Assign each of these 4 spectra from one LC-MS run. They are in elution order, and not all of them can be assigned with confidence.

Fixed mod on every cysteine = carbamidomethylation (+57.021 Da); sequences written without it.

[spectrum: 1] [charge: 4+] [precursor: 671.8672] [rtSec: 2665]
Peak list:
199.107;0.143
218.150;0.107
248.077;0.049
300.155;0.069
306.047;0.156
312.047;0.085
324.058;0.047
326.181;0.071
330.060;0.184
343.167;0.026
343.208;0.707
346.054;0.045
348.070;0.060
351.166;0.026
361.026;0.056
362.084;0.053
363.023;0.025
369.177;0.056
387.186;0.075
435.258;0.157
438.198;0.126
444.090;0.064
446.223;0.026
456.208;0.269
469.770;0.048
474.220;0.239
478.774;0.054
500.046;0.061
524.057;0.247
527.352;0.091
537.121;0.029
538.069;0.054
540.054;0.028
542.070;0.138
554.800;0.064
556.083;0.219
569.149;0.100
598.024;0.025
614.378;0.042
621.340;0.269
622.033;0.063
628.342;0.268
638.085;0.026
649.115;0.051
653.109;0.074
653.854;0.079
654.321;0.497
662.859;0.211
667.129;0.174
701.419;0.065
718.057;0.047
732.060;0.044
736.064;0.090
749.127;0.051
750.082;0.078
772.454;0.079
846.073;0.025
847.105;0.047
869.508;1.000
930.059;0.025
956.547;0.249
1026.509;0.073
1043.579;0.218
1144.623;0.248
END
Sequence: DPEQKPLHGVLKTPTSSPASSPLVAK
P(correct): 90%
Competing matches: -
Taxon: Homo sapiens
Peak identities:
* 218.150 = y2
* 527.352 = y5
* 701.419 = y7
* 772.454 = y8
* 869.508 = y9
* 435.258 = y9++
* 956.547 = y10
* 478.774 = y10++
* 1043.579 = y11
* 1144.623 = y12
* 621.340 = y13++
* 469.770 = y10-H2O++
* 300.155 = int. TPT
* 387.186 = int. TPTS

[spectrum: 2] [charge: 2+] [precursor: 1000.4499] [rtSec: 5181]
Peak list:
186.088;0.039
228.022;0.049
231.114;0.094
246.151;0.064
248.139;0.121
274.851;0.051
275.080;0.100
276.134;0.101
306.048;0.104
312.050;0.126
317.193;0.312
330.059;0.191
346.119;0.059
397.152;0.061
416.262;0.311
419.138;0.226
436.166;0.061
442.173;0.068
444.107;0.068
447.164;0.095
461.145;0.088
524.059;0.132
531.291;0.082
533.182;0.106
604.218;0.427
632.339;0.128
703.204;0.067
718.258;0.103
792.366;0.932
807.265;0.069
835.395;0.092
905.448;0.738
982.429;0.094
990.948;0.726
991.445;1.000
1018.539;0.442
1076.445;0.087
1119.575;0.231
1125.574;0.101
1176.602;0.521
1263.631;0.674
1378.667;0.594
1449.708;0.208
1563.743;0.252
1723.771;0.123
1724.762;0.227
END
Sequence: QFCNADSGTLLCTDVAAR isolated at M+1
P(correct): 90%
Competing matches: -
Taxon: Homo sapiens
Peak identities:
* 246.151 = y2
* 317.193 = y3
* 416.262 = y4
* 531.291 = y5
* 632.339 = y6
* 792.366 = y7
* 905.448 = y8
* 1018.539 = y9
* 1119.575 = y10
* 1176.602 = y11
* 1263.631 = y12
* 1378.667 = y13
* 1449.708 = y14
* 1563.743 = y15
* 1723.771 = y16
* 276.134 = b2
* 436.166 = b3
* 419.138 = b3-NH3
* 533.182 = b4-NH3
* 604.218 = b5-NH3
* 718.258 = b6-H2O
* 1076.445 = b10-H2O
* 248.139 = a2
* 990.948 = p-H2O++
* 991.445 = p-NH3++
* 186.088 = int. NA
* 275.080 = int. CN
* 346.119 = int. CNA
* 461.145 = int. CNAD
* 1724.762 = y16 13C

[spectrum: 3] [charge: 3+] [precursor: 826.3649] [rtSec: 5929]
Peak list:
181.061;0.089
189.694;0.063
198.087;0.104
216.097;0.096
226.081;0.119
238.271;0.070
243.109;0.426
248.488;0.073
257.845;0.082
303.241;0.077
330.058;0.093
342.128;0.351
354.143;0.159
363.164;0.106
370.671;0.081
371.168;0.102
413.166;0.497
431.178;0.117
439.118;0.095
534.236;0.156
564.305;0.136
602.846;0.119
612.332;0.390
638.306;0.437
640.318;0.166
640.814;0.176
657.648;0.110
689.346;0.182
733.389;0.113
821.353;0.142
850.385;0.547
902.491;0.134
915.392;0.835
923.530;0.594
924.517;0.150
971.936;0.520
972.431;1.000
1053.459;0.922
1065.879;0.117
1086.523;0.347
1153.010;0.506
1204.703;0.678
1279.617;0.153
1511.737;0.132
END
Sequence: [+43.0058]-QAQYLGMSCDGPFKPDHYRY isolated at M+1
P(correct): 90%
Competing matches: -
Taxon: Homo sapiens
Peak identities:
* 638.306 = y4
* 850.385 = y6
* 1279.617 = y10
* 640.318 = y10++
* 821.353 = y13++
* 915.392 = y15++
* 971.936 = y16++
* 1053.459 = y17++
* 1153.010 = y19++
* 243.109 = b2
* 371.168 = b3
* 534.236 = b4
* 226.081 = b2-NH3
* 354.143 = b3-NH3
* 363.164 = int. AQY
* 640.814 = y10++ 13C
* 972.431 = y16++ 13C

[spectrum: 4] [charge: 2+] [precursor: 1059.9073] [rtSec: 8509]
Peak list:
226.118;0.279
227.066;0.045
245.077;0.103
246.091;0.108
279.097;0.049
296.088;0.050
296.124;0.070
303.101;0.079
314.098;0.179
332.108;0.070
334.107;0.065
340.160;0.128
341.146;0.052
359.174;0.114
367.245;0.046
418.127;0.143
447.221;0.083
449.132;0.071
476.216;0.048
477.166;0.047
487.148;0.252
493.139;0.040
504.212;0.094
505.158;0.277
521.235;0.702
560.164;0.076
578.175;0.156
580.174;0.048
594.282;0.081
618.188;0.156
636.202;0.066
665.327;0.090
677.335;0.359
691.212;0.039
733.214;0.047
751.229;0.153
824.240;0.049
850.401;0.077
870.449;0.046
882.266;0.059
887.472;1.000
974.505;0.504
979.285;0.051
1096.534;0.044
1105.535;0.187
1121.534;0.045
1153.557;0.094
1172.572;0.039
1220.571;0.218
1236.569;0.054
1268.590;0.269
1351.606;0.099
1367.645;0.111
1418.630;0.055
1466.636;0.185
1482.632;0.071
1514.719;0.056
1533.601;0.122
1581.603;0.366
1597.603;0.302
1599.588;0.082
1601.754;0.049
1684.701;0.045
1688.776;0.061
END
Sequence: [+43.0058]-M[+15.9949]EDSMDMDMSPLRPQNY
P(correct): 50%
Competing matches: [+43.0058]-MEDSM[+15.9949]DMDMSPLRPQNY (confidence 40%)
The fragments leave the site open.
Taxon: Homo sapiens
Peak identities (first sequence):
* 296.124 = y2
* 521.235 = y4
* 677.335 = y5
* 887.472 = y7
* 974.505 = y8
* 1105.535 = y9
* 1220.571 = y10
* 1351.606 = y11
* 1466.636 = y12
* 1684.701 = y14
* 279.097 = y2-NH3
* 504.212 = y4-NH3
* 870.449 = y7-NH3
* 226.118 = int. PQ
* 227.066 = int. ED-H2O
* 245.077 = int. ED
* 314.098 = int. EDS-H2O
* 332.108 = int. EDS
* 334.107 = int. DSM
* 340.160 = int. PQN
* 367.245 = int. PLR
* 449.132 = int. DSMD
* 493.139 = int. MDMD

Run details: Organism(s): Homo sapiens. Recorded for this sample: material: cell lysate tryptic digest; method: 1D RP UHPLC-MS/MS, 180 min gradient. Tandem mass spectra were obtained by HCD.